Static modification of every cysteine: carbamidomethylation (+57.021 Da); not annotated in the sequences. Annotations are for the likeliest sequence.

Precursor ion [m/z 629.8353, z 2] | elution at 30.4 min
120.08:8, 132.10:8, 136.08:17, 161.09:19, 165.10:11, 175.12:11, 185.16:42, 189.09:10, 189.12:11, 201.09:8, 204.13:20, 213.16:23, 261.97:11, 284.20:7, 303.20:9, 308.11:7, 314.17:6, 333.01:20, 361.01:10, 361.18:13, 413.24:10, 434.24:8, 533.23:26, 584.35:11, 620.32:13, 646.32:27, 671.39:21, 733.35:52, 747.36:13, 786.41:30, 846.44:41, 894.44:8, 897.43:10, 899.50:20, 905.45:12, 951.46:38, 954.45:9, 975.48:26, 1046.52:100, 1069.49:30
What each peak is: 175.12 y1 +R, 361.18 y3 +GE, 533.23 y5 +GD, 646.32 y6 +L, 733.35 y7 +S, 846.44 y8 +L, 975.48 y9 +E, 1046.52 y10 +A, 213.16 b2 +LV, 284.20 b3 +A, 413.24 b4 +E, 185.16 a2, 201.09 int. AE, 314.17 int. AEL
Top hit: LVAELSLGDGER - 0.99
Monoisotopic mass: 1257.6565 Da
Precursor mass error: -0.3 ppm
Matched intensity: 51%
Bonds covered: 8 of 11
From protein: PTS-dependent dihydroxyacetone kinase, dihydroxyacetone-binding subunit DhaK (dhaK, A0A0D8FPZ4)
Species: Ferrimicrobium acidiphilum
Observed mass: 1257.656 Da
Residues the ladder does not order: L1-V2, G8-D9, G10-E11

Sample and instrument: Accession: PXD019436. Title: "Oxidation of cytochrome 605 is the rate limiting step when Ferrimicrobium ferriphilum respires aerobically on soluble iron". The analysed material came from Ferrimicrobium acidiphilum DSM 19497. Recorded for this sample: strain: DSM 19497; material: cells. For digestion, trypsin was used. Peptides were fragmented with HCD and the spectra were recorded on Orbitrap Fusion.